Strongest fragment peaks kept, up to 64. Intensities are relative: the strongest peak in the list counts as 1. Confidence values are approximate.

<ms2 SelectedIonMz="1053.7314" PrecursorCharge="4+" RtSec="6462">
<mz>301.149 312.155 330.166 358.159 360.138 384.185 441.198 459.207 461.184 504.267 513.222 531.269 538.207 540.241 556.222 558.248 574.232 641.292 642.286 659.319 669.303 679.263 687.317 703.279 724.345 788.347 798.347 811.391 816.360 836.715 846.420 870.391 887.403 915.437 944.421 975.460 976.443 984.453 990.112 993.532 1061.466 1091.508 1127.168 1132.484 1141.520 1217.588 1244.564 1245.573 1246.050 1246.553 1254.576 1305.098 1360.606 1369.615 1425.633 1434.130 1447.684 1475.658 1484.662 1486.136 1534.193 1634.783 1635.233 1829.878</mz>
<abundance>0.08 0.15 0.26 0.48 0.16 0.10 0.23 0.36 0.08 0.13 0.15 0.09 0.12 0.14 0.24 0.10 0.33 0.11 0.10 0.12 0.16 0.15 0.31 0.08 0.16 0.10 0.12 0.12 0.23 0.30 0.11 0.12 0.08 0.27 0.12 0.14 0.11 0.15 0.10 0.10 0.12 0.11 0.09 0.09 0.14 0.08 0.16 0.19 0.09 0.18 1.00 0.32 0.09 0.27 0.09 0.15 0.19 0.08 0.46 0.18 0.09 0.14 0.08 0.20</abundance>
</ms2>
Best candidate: DELTDLEQSNVTEETPEGEEHPVADTENKENEVEEVK
Confidence: 90%
Monoisotopic mass: 4210.8673 Da
Error: +6.9 ppm
Matched intensity: 77%
Protein match: Isoform 2 of SERPINE1 mRNA-binding protein 1 (Serbp1, Q6AXS5-2)
Residues: 229-265
Protein's organism: Rattus norvegicus
Order not shown by the fragments: D1-L3, S9-N10, P16-E17, G18-H21, P22-D25, T26-E27, N28-K29, N31-V33, E34-K37
Identified fragments: {"504.27": "y4", "846.42": "y7 +NEV", "975.46": "y8 +E", "1217.59": "y10 +NK", "1447.68": "y12 +TE", "724.35": "y12^2", "1829.88": "y16", "915.44": "y16^2", "1141.52": "y20^2", "1254.58": "y22^2 +PE", "836.72": "y22^3", "1305.10": "y23^2 +T", "870.39": "y23^3", "1369.62": "y24^2 +E", "1434.13": "y25^2 +E", "1484.66": "y26^2 +T", "990.11": "y26^3", "1534.19": "y27^2 +V", "358.16": "b3 +DEL", "459.21": "b4 +T", "574.23": "b5 +D", "687.32": "b6 +L", "816.36": "b7 +E", "944.42": "b8 +Q", "1244.56": "b11 +SNV", "1245.57": "y22-18^2", "1246.05": "y22-17^2", "1360.61": "y24-18^2", "1425.63": "y25-17^2", "1475.66": "y26-18^2", "441.20": "b4-18", "556.22": "b5-18", "669.30": "b6-18", "798.35": "b7-18", "330.17": "a3", "659.32": "a6", "301.15": "internal-SNV", "360.14": "internal-TEE", "461.18": "internal-TEET", "679.26": "internal-PEGEEH", "1246.55": "y22-17^2 13C"}

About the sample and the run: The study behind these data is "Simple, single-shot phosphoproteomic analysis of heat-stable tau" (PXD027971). Species listed for the study: Macaca mulatta and Rattus norvegicus. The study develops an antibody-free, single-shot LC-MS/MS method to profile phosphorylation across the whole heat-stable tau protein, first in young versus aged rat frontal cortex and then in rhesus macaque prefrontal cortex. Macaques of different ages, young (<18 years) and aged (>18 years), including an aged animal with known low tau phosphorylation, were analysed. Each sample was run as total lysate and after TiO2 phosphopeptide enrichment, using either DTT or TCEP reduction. The peptides come from proteins digested with trypsin. Recorded on Q Exactive.